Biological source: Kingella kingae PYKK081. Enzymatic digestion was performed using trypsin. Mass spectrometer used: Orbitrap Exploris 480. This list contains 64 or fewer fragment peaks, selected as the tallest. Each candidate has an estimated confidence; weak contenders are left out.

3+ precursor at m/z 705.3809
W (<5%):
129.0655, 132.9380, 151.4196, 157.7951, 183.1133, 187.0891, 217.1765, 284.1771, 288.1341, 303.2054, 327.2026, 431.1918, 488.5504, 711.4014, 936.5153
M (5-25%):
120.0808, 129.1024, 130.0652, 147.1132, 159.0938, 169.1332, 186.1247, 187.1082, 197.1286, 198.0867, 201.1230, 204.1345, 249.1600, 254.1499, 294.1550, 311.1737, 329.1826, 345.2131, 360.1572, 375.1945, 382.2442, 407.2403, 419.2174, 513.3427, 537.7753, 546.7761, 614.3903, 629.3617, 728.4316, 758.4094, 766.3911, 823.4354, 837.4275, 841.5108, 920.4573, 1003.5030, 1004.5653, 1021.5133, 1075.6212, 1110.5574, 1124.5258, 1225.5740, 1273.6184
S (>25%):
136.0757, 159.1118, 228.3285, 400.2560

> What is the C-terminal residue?
Lysine, i.e. K.

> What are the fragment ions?
147.11: y1+, 204.13: y2+, 303.21: y3+, 400.26: y4+, 513.34: y5+, 614.39: y6+, 728.43: y7+, 841.51: y8+, 1004.57: y9+, 1075.62: y10+, 294.16: b3+, 407.24: b4+, 766.39: b7+, 837.43: b8+, 419.22: b8++, 1110.56: b11+, 1273.62: b12+, 186.12: y2-H2O+, 187.11: y2-NH3+, 382.24: y4-H2O+, 711.40: y7-NH3+, 920.46: b9-H2O+, 1021.51: b10-H2O+, 546.78: b11-H2O++, 129.10: a2+, 169.13: int PV-CO, 197.13: int PV, 254.15: int PVG, 311.17: int LNT-H2O, 329.18: int LNT, 360.16: int PFD, 431.19: int PFDA, 120.08: imm. F, 136.08: imm. Y

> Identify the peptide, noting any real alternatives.
GVHLPFDATTAYLNTIPVGK
ID confidence: confident, 99%

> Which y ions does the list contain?
y1, y2, y3, y4, y5, y6, y7, y8, y9 and y10.

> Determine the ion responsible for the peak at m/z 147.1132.
Ion y1+ is the peak at m/z 147.1132: the last residue (K), charge 1+.